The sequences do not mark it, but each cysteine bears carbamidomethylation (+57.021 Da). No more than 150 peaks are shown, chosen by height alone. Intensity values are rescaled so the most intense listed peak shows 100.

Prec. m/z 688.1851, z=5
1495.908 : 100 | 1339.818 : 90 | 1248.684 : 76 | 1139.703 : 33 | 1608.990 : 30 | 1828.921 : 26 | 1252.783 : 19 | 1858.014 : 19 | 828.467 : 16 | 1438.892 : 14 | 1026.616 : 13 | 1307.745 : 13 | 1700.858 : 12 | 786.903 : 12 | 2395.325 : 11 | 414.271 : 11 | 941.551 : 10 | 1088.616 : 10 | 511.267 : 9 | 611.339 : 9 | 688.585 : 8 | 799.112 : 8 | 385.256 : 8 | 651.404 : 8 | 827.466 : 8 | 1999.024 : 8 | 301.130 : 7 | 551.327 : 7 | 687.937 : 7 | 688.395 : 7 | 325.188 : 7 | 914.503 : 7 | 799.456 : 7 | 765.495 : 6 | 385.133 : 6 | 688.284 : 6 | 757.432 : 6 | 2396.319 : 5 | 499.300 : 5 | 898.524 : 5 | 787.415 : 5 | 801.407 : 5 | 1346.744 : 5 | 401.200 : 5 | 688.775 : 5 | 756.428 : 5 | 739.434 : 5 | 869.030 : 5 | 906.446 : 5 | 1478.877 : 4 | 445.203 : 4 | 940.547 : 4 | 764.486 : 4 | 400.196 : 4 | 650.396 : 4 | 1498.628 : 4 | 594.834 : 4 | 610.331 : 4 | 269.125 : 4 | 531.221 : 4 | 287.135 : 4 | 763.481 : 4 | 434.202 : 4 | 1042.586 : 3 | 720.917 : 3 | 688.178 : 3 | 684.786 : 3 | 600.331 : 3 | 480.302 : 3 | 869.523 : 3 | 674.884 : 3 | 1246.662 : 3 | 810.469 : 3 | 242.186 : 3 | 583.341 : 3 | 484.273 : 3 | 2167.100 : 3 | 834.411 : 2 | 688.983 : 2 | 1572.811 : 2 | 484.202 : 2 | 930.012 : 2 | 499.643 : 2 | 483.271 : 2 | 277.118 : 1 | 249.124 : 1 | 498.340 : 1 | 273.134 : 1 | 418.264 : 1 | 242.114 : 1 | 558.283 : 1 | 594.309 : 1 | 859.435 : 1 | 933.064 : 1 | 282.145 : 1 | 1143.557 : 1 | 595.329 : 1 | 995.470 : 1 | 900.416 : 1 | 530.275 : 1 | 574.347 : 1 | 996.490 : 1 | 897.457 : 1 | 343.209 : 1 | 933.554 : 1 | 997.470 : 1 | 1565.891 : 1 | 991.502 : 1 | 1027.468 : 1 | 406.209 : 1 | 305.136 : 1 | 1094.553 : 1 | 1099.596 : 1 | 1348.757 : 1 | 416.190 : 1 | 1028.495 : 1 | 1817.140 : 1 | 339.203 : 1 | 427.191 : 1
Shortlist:
* ASTNALKDLKPGNFDQQLGVSIIKNAITRPAR, probability 0.99
Modifications: none
Calculated mass: 3435.8950 Da
Error: -1.7 ppm
Intensity explained: 54%
Cleavages seen: 16 of 31
Observed mass: 3435.889 Da
Order taken from the database: A1-A5, K7-D8, P11-D15, N25-R29, P30-R32
Fragment ions:
242.114: b3-H2O+
242.186: int(LK)
269.125: int(PGN)
287.135: int(TNA)
343.209: y3+
416.190: int(PGNF)
418.264: y11+++
427.191: b5-H2O+
445.203: b5+
480.302: y13+++
499.300: y14+++
531.221: int(PGNFD)
558.283: b6+
583.341: y5-NH3+
684.786: precursor-NH3^5
786.903: b15++
799.112: y22+++
801.407: b8+
869.030: y16++
897.457: b9-NH3+
898.524: y8+
906.446: b17-NH3++
914.503: b9+
933.064: y17++
991.502: b19-NH3++
1026.616: y9+
1042.586: b10+
1139.703: y10+
1252.783: y11+
1339.818: y12+
1438.892: y13+
1478.877: y14-NH3+
1495.908: y14+
1572.811: b15+
1608.990: y15+
1700.858: b16+
1828.921: b17+
1999.024: b19+
2167.100: b21-H2O+
2395.325: y22+
2396.319: y22+ iso1

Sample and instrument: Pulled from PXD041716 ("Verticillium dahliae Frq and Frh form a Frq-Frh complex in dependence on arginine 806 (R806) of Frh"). The sample was sourced from Verticillium dahliae JR2. Protease used: trypsin. Which instrument? Q Exactive HF. The software merged each recognised isotope cluster into one peak at charge 1.